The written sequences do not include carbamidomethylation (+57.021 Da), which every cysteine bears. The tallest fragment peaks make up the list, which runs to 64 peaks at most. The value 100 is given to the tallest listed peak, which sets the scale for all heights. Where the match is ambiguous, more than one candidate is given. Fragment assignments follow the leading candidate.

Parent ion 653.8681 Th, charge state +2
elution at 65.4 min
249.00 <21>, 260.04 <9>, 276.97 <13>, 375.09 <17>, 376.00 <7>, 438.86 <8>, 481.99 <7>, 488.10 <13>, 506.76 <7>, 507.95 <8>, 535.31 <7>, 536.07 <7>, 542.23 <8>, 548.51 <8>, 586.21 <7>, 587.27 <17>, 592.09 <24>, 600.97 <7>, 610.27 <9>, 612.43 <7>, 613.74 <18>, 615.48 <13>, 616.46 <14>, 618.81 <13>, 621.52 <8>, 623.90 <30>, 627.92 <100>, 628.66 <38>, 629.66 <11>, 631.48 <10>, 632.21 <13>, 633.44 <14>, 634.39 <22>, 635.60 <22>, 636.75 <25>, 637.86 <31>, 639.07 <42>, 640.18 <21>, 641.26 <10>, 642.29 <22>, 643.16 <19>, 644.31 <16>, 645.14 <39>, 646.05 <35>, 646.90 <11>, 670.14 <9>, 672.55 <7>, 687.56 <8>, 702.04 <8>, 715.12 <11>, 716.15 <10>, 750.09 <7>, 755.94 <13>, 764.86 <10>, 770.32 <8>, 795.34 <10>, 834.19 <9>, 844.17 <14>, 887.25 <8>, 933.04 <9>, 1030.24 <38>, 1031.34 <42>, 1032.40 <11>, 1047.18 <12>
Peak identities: 260.04 y2; 375.09 y3; 488.10 y4; 587.27 y5; 715.12 y6; 1030.24 y9; 276.97 b2; 592.09 b5; 506.76 y9-18^2; 702.04 b6-18; 249.00 a2; 645.14 precursor-18^2
Likeliest peptide: YLSDLQVLDLK
Probability correct: 0.98
PTMs: none | Molecular formula: C60H99N13O19 | Matched intensity: 21% | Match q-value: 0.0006 | Observed mass: 1305.722 Da

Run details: Protease for the digest: trypsin. Fragmentation = CID. Low-resolution MS/MS; allow 0.5 m/z on fragment masses.